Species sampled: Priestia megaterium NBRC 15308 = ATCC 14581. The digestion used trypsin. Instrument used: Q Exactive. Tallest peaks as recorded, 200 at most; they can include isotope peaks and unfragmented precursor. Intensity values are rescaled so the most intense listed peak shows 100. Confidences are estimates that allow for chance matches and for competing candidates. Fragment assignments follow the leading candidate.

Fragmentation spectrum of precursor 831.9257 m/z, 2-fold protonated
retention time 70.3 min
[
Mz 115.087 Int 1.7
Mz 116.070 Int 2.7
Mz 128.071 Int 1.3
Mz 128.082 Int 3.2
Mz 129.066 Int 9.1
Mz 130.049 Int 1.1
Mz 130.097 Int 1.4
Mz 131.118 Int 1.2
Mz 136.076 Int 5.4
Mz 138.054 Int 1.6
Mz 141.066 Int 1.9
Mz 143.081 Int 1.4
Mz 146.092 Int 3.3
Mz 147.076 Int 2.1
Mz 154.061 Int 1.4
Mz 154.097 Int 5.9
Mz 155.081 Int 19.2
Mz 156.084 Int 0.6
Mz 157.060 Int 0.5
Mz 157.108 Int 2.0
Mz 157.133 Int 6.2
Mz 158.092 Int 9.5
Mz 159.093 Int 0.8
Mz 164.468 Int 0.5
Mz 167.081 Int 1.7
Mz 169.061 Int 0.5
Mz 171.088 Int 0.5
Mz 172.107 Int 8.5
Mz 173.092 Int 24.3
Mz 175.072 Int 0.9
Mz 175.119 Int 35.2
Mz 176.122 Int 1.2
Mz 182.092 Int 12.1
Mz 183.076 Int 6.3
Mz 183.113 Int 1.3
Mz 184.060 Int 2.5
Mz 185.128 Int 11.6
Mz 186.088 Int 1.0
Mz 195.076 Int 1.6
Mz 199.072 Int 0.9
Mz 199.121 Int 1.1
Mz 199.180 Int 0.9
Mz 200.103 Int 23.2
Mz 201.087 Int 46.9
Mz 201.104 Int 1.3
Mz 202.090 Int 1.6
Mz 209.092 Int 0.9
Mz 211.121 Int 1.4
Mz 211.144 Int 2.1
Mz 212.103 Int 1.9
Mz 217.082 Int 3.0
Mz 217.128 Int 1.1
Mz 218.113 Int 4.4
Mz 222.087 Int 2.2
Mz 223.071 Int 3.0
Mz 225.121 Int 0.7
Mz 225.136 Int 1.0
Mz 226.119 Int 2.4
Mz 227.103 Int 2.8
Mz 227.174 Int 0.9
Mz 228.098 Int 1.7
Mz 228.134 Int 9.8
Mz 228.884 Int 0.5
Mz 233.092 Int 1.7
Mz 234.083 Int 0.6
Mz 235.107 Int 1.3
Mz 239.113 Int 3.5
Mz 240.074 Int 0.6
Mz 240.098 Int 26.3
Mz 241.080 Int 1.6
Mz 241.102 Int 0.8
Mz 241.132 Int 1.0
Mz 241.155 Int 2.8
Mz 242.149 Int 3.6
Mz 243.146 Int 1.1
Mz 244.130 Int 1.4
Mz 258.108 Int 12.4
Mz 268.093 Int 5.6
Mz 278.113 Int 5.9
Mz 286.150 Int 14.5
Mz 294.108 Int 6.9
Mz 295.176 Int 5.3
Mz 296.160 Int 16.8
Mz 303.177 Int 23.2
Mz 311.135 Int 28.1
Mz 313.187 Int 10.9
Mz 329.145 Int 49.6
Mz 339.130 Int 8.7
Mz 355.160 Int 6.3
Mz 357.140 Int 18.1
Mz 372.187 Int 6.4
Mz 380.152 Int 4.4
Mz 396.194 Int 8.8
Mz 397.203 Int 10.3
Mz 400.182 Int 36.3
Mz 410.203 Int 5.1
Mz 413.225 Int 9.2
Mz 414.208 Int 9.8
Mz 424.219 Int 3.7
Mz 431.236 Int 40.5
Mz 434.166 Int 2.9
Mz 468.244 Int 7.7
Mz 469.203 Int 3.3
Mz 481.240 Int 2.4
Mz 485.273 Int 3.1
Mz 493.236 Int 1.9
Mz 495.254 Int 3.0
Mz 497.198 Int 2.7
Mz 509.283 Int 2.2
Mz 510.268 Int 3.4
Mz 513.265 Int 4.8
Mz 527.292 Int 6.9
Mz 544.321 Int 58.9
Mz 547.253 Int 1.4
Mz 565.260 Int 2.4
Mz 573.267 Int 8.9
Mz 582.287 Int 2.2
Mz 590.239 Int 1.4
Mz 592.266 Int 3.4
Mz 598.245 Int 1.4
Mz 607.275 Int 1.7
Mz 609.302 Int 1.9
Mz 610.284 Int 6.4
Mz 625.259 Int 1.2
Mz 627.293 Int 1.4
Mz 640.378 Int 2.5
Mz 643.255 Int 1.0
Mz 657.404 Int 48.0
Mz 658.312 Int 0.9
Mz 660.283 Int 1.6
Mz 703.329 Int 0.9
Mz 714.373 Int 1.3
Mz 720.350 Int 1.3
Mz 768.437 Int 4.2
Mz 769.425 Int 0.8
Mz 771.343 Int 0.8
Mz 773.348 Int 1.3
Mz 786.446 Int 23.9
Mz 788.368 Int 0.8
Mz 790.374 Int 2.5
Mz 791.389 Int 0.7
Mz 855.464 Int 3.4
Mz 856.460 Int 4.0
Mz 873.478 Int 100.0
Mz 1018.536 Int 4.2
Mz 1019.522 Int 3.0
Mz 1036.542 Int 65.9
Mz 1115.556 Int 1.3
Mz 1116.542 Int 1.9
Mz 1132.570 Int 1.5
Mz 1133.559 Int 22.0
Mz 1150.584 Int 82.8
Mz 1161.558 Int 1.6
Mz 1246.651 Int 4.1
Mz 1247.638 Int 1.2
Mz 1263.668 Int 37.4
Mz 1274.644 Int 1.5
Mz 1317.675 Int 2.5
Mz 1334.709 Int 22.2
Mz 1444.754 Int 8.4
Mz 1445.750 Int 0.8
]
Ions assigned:
175.12,y1
303.18,y2
431.24,y3
544.32,y4
657.40,y5
786.45,y6
873.48,y7
1036.54,y8
1150.58,y9
1263.67,y10
1334.71,y11
201.09,b2
329.15,b3
400.18,b4
513.27,b5
790.37,b7
157.11,y1-H2O
158.09,y1-NH3
286.15,y2-NH3
413.23,y3-H2O
414.21,y3-NH3
527.29,y4-NH3
640.38,y5-NH3
768.44,y6-H2O
769.43,y6-NH3
855.46,y7-H2O
856.46,y7-NH3
1018.54,y8-H2O
1019.52,y8-NH3
1132.57,y9-H2O
1133.56,y9-NH3
1246.65,y10-NH3
1317.68,y11-NH3
1444.75,y12-H2O
183.08,b2-H2O
311.14,b3-H2O
495.25,b5-H2O
609.30,b6-H2O
610.28,b6-NH3
773.35,b7-NH3
173.09,a2
372.19,a4
485.27,a5
157.13,int AL-CO
172.11,int QA-CO
185.13,int AL
199.07,int SE-H2O
199.18,int IL-CO
200.10,int QA
217.08,int SE
227.17,int IL
228.13,int LN
240.10,int EQ-H2O
242.15,int LQ
258.11,int EQ
278.11,int NY
313.19,int QAL
136.08,immonium Y
159.09,y1-NH3 isotope
176.12,y1 isotope
201.10,int QA isotope
202.09,b2 isotope
241.10,int EQ-H2O isotope
1445.75,y12-H2O isotope
ID: AEQALNYSEILQQR
Confidence in the match: near certain
Theoretical neutral mass: 1661.8373 Da; Mass error: -0.3 ppm; Matched intensity: 77%; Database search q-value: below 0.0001; Protein: Pyruvate kinase (pyk, A0A0B6AVB4); Residues: 335-348